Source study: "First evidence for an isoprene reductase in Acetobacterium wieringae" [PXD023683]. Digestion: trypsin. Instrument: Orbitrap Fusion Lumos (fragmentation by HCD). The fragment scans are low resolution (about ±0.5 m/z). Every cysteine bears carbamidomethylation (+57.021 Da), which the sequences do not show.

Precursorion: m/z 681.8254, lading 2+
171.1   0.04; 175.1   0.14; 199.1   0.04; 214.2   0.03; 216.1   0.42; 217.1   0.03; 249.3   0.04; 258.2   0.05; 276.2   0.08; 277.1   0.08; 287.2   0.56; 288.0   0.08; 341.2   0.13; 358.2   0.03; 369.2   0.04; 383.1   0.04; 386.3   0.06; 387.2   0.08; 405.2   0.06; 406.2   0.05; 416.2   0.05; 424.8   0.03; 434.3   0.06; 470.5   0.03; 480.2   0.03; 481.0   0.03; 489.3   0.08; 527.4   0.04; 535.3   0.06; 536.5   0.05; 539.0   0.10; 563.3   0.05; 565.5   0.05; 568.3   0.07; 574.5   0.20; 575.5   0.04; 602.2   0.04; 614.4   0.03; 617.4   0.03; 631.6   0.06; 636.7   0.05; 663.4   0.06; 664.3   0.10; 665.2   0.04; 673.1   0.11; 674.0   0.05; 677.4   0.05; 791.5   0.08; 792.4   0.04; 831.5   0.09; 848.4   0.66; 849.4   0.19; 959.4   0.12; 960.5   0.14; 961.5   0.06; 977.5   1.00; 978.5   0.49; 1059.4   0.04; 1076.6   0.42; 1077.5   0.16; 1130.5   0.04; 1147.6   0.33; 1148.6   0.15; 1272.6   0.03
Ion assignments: y1 +R at 175.1 | y3 +MK at 434.3 | y4 +E at 563.3 | y5 +N at 677.4 | y6 +N at 791.5 | y7 +G at 848.4 | y7++ at 424.8 | y8 +E at 977.5 | y8++ at 489.3 | y9 +V at 1076.6 | y9++ at 539.0 | y10 +A at 1147.6 | y10++ at 574.5 | b2 +TN at 216.1 | b3 +A at 287.2 | b4 +V at 386.3 | y7-NH3 at 831.5 | y8-H2O at 959.4 | y8-NH3 at 960.5 | y10-NH3 at 1130.5 | b2-NH3 at 199.1 | b4-NH3 at 369.2 | a4 at 358.2 | precursor-H2O++ at 673.1 | y6 isotope at 792.4 | y7 isotope at 849.4 | y8-NH3 isotope at 961.5 | y8 isotope at 978.5 | y9 isotope at 1077.5 | y10 isotope at 1148.6
Proposed peptide: TNAVEGNNEMKR
Posterior probability: 0.99
Other contenders: none
Mods: none
Molecular formula: C53H91N19O21S
Calculated mass: 1361.6358 Da
Precursor error: +0.4 ppm
Bond coverage: 9 of 11
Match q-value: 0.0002
Neutral mass: 1361.636 Da